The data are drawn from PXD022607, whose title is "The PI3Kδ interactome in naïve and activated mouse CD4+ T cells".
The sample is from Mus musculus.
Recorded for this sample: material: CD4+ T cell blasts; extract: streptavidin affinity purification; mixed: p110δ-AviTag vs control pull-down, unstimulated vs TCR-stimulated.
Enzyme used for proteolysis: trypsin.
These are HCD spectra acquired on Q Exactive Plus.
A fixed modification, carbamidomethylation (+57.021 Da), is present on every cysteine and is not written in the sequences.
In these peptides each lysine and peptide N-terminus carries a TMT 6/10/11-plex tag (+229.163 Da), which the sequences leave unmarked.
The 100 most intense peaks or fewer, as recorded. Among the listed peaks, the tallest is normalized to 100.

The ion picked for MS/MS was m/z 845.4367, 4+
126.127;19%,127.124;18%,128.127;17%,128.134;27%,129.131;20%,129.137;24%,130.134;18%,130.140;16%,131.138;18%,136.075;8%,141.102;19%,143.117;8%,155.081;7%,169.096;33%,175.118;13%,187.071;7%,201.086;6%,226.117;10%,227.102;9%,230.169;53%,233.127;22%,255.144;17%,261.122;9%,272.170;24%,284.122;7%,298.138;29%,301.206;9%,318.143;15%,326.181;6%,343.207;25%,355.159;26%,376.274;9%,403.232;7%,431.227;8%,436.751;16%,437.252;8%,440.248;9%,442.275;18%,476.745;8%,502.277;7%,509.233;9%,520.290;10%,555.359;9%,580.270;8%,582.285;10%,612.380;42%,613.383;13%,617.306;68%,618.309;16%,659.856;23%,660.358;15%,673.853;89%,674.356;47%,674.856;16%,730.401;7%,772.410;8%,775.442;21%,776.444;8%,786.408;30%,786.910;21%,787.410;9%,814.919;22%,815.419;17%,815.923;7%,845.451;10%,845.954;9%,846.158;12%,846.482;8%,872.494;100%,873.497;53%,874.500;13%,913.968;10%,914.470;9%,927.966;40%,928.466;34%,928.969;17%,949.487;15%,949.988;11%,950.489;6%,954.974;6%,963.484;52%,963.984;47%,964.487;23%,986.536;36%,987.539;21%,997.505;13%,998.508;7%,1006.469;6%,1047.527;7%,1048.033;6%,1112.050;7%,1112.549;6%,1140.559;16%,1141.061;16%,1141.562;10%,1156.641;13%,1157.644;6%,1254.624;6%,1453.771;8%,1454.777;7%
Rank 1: AGGSN[Deamidated]GGSGNKPQGPEAPAEGLNPYGLVAPR
Reliability: almost certain
Close rivals: -
Mods: deamidation on N5
Formula: C140[13C]8H234N40[15N]2O48
Calculated mass: 3377.7370 Da
Precursor mass error: -5.7 ppm
Backbone bonds with an ion: 20 of 30
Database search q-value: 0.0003
Source protein: Fermitin family homolog 3 (Fermt3, Q8K1B8)
Position in protein: 478-508
Organism: Mus musculus
Observed mass: 3377.718 Da
Order not fixed by the main ion series: G2-S4, G6-K11, P12-Q13, P15-E16, P18-A19
Marked peaks: 126.127 -> tag reporter, 127.124 -> tag reporter, 128.127 -> tag reporter, 128.134 -> tag reporter, 129.131 -> tag reporter, 129.137 -> tag reporter, 130.134 -> tag reporter, 130.140 -> tag reporter, 131.138 -> tag reporter, 136.075 -> imm Y, 141.102 -> int(AP-CO), 155.081 -> int(GP), 169.096 -> int(AP), 175.118 -> y1, 187.071 -> int(EG), 201.086 -> int(EA), 226.117 -> int(PQ), 227.102 -> int(PE), 230.169 -> cleaved tag, 233.127 -> int(PY-CO), 255.144 -> y2-NH3, 261.122 -> int(PY), 272.170 -> y2, 284.122 -> int(GPE), 298.138 -> int(PEA), 301.206 -> b1, 318.143 -> int(PYG), 326.181 -> y3-NH3, 343.207 -> y3, 355.159 -> int(GPEA), 431.227 -> int(PYGL), 436.751 -> y8(2+), 437.252 -> y8(2+) 13C, 442.275 -> y4, 502.277 -> b4, 509.233 -> int(PQGPE), 555.359 -> y5, 580.270 -> int(PQGPEA), 582.285 -> int(PAEGLN), 612.380 -> y6, 613.383 -> y6 13C, 617.306 -> b5, 618.309 -> b5 13C, 673.853 -> b11(2+), 674.356 -> b11(2+) 13C, 674.856 -> b11(2+) 13C2, 775.442 -> y7, 776.444 -> y7 13C, 786.408 -> b13(2+), 786.910 -> b13(2+) 13C, 787.410 -> b13(2+) 13C2, 814.919 -> b14(2+), 815.419 -> b14(2+) 13C, 815.923 -> b14(2+) 13C2, 872.494 -> y8, 873.497 -> y8 13C, 874.500 -> y8 13C2, 927.966 -> b16(2+), 928.466 -> b16(2+) 13C, 928.969 -> b16(2+) 13C2, 954.974 -> b17-NH3(2+), 963.484 -> b17(2+), 963.984 -> b17(2+) 13C, 964.487 -> b17(2+) 13C2, 986.536 -> y9, 987.539 -> y9 13C, 1047.527 -> b19(2+), 1048.033 -> b19(2+) 13C, 1112.050 -> b20(2+), 1112.549 -> b20(2+) 13C, 1140.559 -> b21(2+), 1141.061 -> b21(2+) 13C, 1141.562 -> b21(2+) 13C2, 1156.641 -> y11, 1157.644 -> y11 13C, 1453.771 -> y14, 1454.777 -> y14 13C